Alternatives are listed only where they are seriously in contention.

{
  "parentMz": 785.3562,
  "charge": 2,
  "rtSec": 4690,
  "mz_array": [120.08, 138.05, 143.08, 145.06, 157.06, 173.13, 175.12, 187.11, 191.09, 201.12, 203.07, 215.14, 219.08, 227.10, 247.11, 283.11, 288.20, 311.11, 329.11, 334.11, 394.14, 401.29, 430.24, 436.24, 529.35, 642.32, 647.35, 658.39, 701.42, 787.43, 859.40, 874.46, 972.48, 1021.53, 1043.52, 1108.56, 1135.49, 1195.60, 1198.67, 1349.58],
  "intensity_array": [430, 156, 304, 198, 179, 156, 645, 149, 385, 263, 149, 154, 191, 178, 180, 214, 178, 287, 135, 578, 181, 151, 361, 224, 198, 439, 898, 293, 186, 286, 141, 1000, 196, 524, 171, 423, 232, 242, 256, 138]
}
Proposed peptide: SDDGSSFSEEQLIR
Posterior probability: 99%
Chemical formula: C64H100N18O28
Theoretical neutral mass: 1568.6954 Da
Error: +1.5 ppm
Explained intensity: 39%
Backbone bonds with an ion: 11 of 13
From protein: Cytochrome P450 2F2-like (LOC127353444, A0A8P4G8B7)
Protein positions: 273-286
Species: Dicentrarchus labrax
Ions assigned: 874.46 y7; 175.12 y1; 1021.53 y8; 120.08 immonium F; 1108.56 y9; 658.39 y5; 787.43 y6; 1195.60 y10; 529.35 y4; 288.20 y2; 401.29 y3; 203.07 b2

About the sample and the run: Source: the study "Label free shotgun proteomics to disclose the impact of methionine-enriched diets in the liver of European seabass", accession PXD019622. The specimen is from Dicentrarchus labrax. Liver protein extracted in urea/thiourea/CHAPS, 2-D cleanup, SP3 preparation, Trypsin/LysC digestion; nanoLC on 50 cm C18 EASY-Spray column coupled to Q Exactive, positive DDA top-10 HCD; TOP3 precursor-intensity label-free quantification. Experimental condition: material: liver; time: 85 days of feeding. The digesting enzyme was trypsin. Instrument for these spectra: Q Exactive.